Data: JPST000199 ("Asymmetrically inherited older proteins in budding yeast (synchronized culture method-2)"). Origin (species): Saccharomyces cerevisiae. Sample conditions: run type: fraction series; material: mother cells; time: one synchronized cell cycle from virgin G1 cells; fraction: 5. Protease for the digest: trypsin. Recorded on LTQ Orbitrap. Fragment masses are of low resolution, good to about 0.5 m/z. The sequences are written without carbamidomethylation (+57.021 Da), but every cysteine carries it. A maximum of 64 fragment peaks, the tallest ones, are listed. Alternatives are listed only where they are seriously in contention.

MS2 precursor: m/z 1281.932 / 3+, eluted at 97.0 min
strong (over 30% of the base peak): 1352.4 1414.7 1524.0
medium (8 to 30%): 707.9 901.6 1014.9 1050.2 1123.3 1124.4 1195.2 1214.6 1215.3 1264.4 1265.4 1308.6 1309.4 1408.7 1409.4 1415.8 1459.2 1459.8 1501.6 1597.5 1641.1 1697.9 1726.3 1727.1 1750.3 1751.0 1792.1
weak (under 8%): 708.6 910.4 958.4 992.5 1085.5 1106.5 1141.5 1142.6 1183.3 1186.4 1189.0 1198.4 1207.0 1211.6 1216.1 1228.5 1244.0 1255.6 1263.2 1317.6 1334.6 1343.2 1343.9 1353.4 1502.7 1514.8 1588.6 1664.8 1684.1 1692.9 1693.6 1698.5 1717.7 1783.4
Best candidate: NFMGNSFETISSTGSNAAIIHYSPPVENSSMIDPTK
How sure: 0.99
Mods: none | Intensity explained: 68% | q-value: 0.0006 | Species: Saccharomyces cerevisiae
Interpreted peaks:
y9: 992.5
y12 +PVE: 1317.6
y13 +P: 1414.7
y13++: 707.9
y14 +S: 1501.6
y15 +Y: 1664.8
y16++ +H: 901.6
y18++ +II: 1014.9
y19++ +A: 1050.2
y20++ +A: 1085.5
y23++ +GSN: 1214.6
y24++ +T: 1265.4
y25++ +S: 1308.6
y26++ +S: 1352.4
y27++ +I: 1408.7
y28++ +T: 1459.2
y29++ +E: 1524.0
y30++ +F: 1597.5
y31++ +S: 1641.1
y32++ +N: 1697.9
y33++ +G: 1726.3
y34++ +M: 1792.1
y34+++: 1195.2
b10: 1141.5
b11 +S: 1228.5
b24++: 1264.4
b32++: 1692.9
b33++ +D: 1750.3
y26-H2O++: 1343.2
y29-H2O++: 1514.8
b8-NH3: 910.4
b10-NH3: 1124.4
y13 M+1: 1415.8
y14 M+1: 1502.7